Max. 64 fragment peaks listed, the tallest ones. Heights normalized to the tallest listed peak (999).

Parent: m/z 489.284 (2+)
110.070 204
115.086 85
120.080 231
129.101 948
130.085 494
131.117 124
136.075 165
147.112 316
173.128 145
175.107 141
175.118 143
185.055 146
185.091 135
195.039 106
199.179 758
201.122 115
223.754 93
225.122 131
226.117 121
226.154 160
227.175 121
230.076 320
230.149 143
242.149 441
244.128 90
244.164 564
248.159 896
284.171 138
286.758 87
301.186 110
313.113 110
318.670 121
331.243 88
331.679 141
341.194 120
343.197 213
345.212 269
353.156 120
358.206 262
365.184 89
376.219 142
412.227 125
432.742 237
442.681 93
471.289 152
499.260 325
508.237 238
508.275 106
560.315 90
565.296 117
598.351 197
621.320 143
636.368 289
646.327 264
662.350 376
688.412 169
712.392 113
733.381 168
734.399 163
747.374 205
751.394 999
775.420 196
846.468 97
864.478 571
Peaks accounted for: [(147.112, "y1 +K"), (244.164, "y2 +P"), (345.212, "y3 +T"), (508.275, "y4 +Y"), (636.368, "y5 +K"), (751.394, "y6 +D"), (864.478, "y7 +L"), (432.742, "y7^2"), (227.175, "b2 +IL"), (734.399, "b6"), (129.101, "y1-H2O"), (130.085, "y1-NH3"), (226.154, "y2-H2O"), (733.381, "y6-H2O"), (846.468, "y7-H2O"), (199.179, "a2"), (508.237, "int. DKYT"), (136.075, "Y immonium")]
Shortlist:
* ILDKYTPK | secure, 99%
Formula: C46H76N10O13
Share of listed intensity explained: 45%
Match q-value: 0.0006
Protein match: Phosphoribosylformylglycinamidine cyclo-ligase (Fjoh_2353, A5FHD4)
Protein positions: 276-283
Neutral mass: 976.553 Da

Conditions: Taxon: Flavobacterium johnsoniae UW101. Experimental condition: strain: UW101; material: soluble fraction; extract: SDS-PAGE gel bands, trypsin digest. Cleaved with trypsin. Tandem mass spectra were obtained on Orbitrap Fusion Lumos.